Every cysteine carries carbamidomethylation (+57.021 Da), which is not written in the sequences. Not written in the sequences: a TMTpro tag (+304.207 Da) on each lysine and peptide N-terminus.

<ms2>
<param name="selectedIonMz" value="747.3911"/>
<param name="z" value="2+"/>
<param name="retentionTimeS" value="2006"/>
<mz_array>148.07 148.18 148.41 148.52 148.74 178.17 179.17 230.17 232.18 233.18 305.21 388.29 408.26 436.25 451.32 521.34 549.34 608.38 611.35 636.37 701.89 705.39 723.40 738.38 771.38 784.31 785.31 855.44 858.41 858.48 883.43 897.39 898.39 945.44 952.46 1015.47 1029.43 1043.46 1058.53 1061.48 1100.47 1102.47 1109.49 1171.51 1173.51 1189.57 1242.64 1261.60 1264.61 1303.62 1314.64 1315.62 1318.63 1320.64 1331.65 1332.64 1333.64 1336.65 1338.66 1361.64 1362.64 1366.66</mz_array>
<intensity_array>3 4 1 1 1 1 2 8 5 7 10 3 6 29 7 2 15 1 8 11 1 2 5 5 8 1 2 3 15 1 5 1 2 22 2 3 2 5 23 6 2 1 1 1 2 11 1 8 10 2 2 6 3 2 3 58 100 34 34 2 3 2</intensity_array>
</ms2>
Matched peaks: 305.21 (intact tag) | 408.26 (a1) | 436.25 (b1) | 451.32 (y1) | 521.34 (a2) | 549.34 (b2) | 608.38 (a3) | 611.35 (y2) | 636.37 (b3) | 705.39 (b4-H2O) | 723.40 (b4) | 738.38 (parent-H2O 2+) | 771.38 (y3) | 855.44 (a5) | 858.41 (y4) | 883.43 (b5) | 945.44 (y5) | 1015.47 (a6) | 1043.46 (b6) | 1058.53 (y6)
Rank 1: MLSSCCK
Assignment confidence: 99%
Close rivals: none found
Modifications: only the fixed ones; Formula: C49[13C]14H110N12[15N]4O18S3; Matched intensity: 35%; Source protein: Syntaxin-binding protein 1 (Stxbp1, O08599); Position in protein: 40-46; Precursor neutral mass: 1492.768 Da; Residues whose order the peaks leave open: none

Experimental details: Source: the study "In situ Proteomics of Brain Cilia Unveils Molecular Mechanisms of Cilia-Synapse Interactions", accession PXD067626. The sample was taken from Mus musculus. Digested with trypsin. Fragmentation was carried out by HCD.